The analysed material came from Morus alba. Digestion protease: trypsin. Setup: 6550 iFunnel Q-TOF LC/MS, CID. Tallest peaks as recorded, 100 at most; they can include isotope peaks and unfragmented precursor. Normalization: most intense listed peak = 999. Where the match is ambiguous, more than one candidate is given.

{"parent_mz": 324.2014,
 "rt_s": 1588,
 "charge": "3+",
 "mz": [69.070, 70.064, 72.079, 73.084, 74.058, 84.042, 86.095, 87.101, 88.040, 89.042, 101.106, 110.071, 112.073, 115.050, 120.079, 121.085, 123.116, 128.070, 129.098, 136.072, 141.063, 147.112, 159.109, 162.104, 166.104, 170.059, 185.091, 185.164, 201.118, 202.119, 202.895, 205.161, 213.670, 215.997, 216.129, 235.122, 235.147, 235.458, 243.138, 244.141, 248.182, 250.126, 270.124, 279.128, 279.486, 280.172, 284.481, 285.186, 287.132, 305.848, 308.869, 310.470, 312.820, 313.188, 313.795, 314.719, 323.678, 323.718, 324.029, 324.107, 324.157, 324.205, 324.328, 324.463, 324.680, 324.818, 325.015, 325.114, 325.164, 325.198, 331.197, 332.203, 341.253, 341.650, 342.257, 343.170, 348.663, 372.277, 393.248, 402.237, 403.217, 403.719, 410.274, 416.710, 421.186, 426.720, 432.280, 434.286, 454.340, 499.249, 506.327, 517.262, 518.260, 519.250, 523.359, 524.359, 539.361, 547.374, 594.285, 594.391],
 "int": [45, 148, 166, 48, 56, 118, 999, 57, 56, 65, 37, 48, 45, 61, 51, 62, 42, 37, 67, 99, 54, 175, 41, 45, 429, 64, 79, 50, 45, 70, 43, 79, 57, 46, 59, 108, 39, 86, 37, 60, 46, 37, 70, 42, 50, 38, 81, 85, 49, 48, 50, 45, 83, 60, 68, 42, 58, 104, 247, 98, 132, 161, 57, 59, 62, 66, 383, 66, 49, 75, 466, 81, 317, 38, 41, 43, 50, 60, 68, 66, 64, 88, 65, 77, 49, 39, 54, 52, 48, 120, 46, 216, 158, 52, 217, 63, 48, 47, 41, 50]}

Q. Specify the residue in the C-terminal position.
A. Lysine, K.

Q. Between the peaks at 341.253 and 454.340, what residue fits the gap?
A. The two peaks differ by 113.087; this matches leucine or isoleucine (L/I), residue mass 113.084.

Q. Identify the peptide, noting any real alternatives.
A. KVIIS(fo)APSK
Confidence: 90%

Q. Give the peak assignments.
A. 86.095 -> imm L/I; 331.197 -> y(3); 166.104 -> y(3)^2+; 341.253 -> b(3); 517.262 -> y(5); 147.112 -> y(1); 72.079 -> imm V; 324.205 -> prec^3+; 70.064 -> imm P; 499.249 -> y(5)-18; 285.186 -> b(5)^2+; 332.203 -> y(3) isotope; 185.091 -> internal PS; 402.237 -> y(4); 313.188 -> y(3)-18; 454.340 -> b(4); 342.257 -> b(3) isotope; 101.106 -> a(1); 250.126 -> y(5)-18^2+

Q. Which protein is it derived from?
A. Glyceraldehyde-3-phosphate dehydrogenase (L484_006912, W9SF99, Morus notabilis), residues 132 to 140; number of other genes with the same peptide: 1.